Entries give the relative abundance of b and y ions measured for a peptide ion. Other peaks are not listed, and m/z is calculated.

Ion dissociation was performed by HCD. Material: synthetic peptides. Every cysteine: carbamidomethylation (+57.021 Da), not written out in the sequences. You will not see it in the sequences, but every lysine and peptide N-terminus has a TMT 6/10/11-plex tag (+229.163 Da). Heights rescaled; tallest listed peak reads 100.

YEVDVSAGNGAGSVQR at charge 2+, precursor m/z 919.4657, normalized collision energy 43
175.119:52 "y1"
303.178:11 "y2"
393.234:52 "b1"
402.246:6 "y3"
489.278:4 "y4"
522.276:80 "b2"
546.299:9 "y5"
617.337:5 "y6"
621.345:18 "b3"
674.358:10 "y7"
736.371:100 "b4"
788.401:3 "y8"
835.440:21 "b5"
845.422:9 "y9"
916.460:8 "y10"
922.472:15 "b6"
993.509:6 "b7"
1003.492:15 "y11"
1050.531:6 "b8"
1102.560:40 "y12"
1164.573:3 "b9"
1217.587:9 "y13"
1221.595:3 "b10"
1316.655:8 "y14"
1445.698:6 "y15"

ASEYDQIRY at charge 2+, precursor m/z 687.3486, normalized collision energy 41
182.081:4 "y1"
301.207:28 "b1"
338.182:13 "y2"
388.239:22 "b2"
451.266:8 "y3"
517.282:81 "b3"
579.325:66 "y4"
596.812:4 "b8^2"
680.345:34 "b4"
694.352:15 "y5"
795.372:100 "b5"
857.415:12 "y6"
923.431:26 "b6"
986.458:3 "y7"
1036.515:8 "b7"
1073.490:9 "y8"

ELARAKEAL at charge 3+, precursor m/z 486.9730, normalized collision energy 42
132.102:33 "y1"
203.139:15 "y2"
350.221:23 "b4^2"
359.213:82 "b1"
458.793:5 "y6^2"
472.297:100 "b2"
494.311:23 "y7^2"
543.334:55 "b3"
550.853:50 "y8^2"
628.890:5 "b7^2"
689.440:17 "y4"
699.435:3 "b4"
760.477:27 "y5"
770.472:25 "b5"

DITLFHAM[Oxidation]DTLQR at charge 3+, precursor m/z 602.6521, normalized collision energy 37
175.119:23 "y1"
303.178:4 "y2"
345.197:13 "b1"
416.262:7 "y3"
458.281:17 "b2"
478.774:28 "b6^2"
494.237:11 "y8^2"
514.292:16 "b7^2"
517.309:43 "y4"
559.329:62 "b3"
567.772:3 "y9^2"
587.810:3 "b8^2"
632.336:21 "y5"
645.323:5 "b9^2"
672.413:99 "b4"
695.847:3 "b10^2"
752.389:1 "b11^2"
779.372:10 "y6"
819.481:100 "b5"
850.409:18 "y7"
956.540:2 "b6"
987.468:5 "y8"
1134.536:2 "y9"